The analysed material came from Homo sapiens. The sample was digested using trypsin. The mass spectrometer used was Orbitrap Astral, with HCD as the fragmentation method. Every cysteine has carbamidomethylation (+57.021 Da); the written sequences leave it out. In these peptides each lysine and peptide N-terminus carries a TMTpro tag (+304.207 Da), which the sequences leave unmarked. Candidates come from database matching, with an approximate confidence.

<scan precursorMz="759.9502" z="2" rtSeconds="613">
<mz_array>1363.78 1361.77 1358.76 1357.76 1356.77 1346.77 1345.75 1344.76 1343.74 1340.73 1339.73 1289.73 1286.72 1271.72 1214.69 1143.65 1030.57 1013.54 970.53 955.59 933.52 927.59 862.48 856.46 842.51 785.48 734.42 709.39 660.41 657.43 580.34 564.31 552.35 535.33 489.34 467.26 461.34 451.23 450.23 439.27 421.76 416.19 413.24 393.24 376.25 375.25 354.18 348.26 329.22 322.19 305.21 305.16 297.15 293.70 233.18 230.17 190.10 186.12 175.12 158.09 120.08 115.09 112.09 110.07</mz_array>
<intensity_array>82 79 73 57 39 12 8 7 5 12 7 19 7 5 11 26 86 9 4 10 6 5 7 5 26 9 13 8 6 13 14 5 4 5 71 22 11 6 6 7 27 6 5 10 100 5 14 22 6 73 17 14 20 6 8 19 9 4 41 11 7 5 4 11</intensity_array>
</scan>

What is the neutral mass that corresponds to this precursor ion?
Computed: 1517.886 Da. Method: (m/z − 1.00728) × 2.

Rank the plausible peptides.
ALPAQGLIEFR - very strong

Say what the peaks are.
112.09: immonium R-NH3 | 120.08: immonium F | 158.09: y1-NH3 | 175.12: y1 | 297.15: int PAQ | 305.16: y2-NH3 | 305.21: tag ion | 322.19: y2 | 348.26: a1 | 354.18: int PAQG | 376.25: b1 | 413.24: int GLIE | 451.23: y3 | 461.34: a2 | 467.26: y8++ | 489.34: b2 | 564.31: y4 | 580.34: int PAQGLI | 657.43: b4 | 734.42: y6 | 785.48: b5 | 842.51: b6 | 862.48: y7 | 927.59: a7 | 933.52: y8 | 955.59: b7 | 1013.54: y9-NH3 | 1030.57: y9 | 1143.65: y10

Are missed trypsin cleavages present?
Count: 0.

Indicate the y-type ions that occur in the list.
y1, y2, y3, y4, y6, y7, y8, y9 and y10.

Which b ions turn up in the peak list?
b1, b2, b4, b5, b6 and b7.

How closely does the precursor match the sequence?
Error -2.1 ppm vs. calculated m/z 759.9518.